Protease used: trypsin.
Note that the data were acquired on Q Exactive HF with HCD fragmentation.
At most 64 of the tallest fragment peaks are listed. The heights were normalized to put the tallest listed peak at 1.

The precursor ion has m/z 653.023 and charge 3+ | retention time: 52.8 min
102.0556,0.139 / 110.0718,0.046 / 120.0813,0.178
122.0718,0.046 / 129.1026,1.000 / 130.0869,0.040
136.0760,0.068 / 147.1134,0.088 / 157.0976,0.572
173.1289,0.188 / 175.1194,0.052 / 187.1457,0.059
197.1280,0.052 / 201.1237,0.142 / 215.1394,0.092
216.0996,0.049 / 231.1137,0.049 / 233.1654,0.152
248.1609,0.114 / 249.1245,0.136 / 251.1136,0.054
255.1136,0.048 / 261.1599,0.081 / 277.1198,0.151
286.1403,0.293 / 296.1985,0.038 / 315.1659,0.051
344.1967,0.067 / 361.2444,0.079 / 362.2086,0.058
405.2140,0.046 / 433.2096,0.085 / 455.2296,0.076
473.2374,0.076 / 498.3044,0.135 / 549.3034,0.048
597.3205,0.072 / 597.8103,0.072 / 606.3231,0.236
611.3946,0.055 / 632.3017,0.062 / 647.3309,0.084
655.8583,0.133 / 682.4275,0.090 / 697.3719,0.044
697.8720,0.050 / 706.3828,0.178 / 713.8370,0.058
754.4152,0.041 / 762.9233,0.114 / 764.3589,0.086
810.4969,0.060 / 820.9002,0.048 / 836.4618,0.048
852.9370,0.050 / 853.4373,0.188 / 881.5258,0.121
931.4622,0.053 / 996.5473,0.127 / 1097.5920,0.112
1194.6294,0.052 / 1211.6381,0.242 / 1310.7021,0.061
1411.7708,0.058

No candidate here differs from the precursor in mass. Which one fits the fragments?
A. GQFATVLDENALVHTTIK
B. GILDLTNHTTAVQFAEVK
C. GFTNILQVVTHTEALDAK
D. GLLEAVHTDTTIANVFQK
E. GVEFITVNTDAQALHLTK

E, sequence GVEFITVNTDAQALHLTK. The b and y ion matches total 2 for A, 1 for B, 1 for C, 3 for D and 21 for E.

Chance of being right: 99%
Fragment ions: 102.0556 [imm. E], 110.0718 [imm. H], 120.0813 [imm. F], 129.1026 [a(2)], 130.0869 [y(1)-NH3], 147.1134 [y(1)], 157.0976 [b(2)], 173.1289 [TV-CO internal], 187.1457 [IT-CO internal], 197.1280 [IT-H2O internal], 201.1237 [TV internal], 215.1394 [IT internal], 216.0996 [NT internal], 233.1654 [FI-CO internal], 248.1609 [y(2)], 249.1245 [EF-CO internal], 261.1599 [FI internal], 277.1198 [EF internal], 286.1403 [b(3)], 315.1659 [TVN internal], 344.1967 [FIT-H2O internal], 361.2444 [y(3)], 362.2086 [FIT internal], 405.2140 [a(4)], 433.2096 [b(4)], 498.3044 [y(4)], 549.3034 [y(10)++], 597.3205 [y(11)-H2O++], 597.8103 [y(11)-NH3++], 606.3231 [y(11)++], 611.3946 [y(5)], 655.8583 [y(12)++], 682.4275 [y(6)], 697.3719 [y(13)-H2O++], 697.8720 [y(13)-NH3++], 706.3828 [y(13)++], 754.4152 [y(14)-NH3++], 762.9233 [y(14)++], 836.4618 [y(15)++], 881.5258 [y(8)], 996.5473 [y(9)], 1097.5920 [y(10)], 1211.6381 [y(11)], 1310.7021 [y(12)], 1411.7708 [y(13)]